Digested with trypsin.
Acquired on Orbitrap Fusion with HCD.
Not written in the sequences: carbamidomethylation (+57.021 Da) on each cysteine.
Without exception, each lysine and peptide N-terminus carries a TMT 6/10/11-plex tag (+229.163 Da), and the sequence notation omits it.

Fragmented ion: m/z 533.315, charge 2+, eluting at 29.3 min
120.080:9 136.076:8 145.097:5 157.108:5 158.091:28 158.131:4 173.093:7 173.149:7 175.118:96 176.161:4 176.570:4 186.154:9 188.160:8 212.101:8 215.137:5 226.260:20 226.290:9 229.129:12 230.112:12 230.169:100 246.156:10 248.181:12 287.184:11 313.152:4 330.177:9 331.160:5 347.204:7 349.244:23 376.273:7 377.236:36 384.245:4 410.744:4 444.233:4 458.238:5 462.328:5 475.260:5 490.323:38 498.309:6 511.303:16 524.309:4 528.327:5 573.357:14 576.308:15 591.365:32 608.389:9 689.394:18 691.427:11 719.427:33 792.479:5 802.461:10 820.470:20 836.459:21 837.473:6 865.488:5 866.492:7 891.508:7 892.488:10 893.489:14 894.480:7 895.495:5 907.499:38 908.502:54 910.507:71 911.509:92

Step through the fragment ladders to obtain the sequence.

The precursor, m/z 533.315 with charge state 2+, has neutral mass 1064.615 Da.

Stepping through the y ions from the C-terminus, beginning from water plus a proton (19.018):
y1 175.118: +156.100 = R
y2 246.156: +71.038 = A
y3 347.204: +101.048 = T
y4 475.260: +128.056 = Q
y5 576.308: +101.048 = T
y6 689.394: +113.086 = L/I
Going from the last y ion to the whole peptide (MH+): 376.23 = F with the terminal +229.16

The b ladder begins at 1.007 (a proton) and is read from the N-terminus:
b1 377.236: +376.229 = F with the terminal +229.16
b2 490.323: +113.087 = L/I
b3 591.365: +101.042 = T
b4 719.427: +128.062 = Q
b5 820.470: +101.043 = T
b6 891.508: +71.038 = A
From the last b ion up to MH+ less water: 156.10 = R

The peptide assignment is FITQTAR, for which the calculated mass is 1064.618 Da. The mass differences alone cannot distinguish L from I.

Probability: 0.99
Matched peaks: y1 at 175.118 | y2 at 246.156 | y3 at 347.204 | y4 at 475.260 | y5 at 576.308 | y6 at 689.394 | b1 at 377.236 | b2 at 490.323 | b3 at 591.365 | b4 at 719.427 | b5 at 820.470 | b6 at 891.508 | y1-H2O at 157.108 | y1-NH3 at 158.091 | y2-NH3 at 229.129 | y3-NH3 at 330.177 | y4-NH3 at 458.238 | b3-H2O at 573.357 | b5-H2O at 802.461 | a1 at 349.244 | a2 at 462.328 | a4 at 691.427 | a5 at 792.479 | precursor-H2O++ at 524.309 | int TA-CO at 145.097 | int TA at 173.093 | int TQ-H2O at 212.101 | int IT at 215.137 | int TQ at 230.112 | int TQT-H2O at 313.152 | int TQT at 331.160 | imm. F at 120.080 | tag ion at 230.169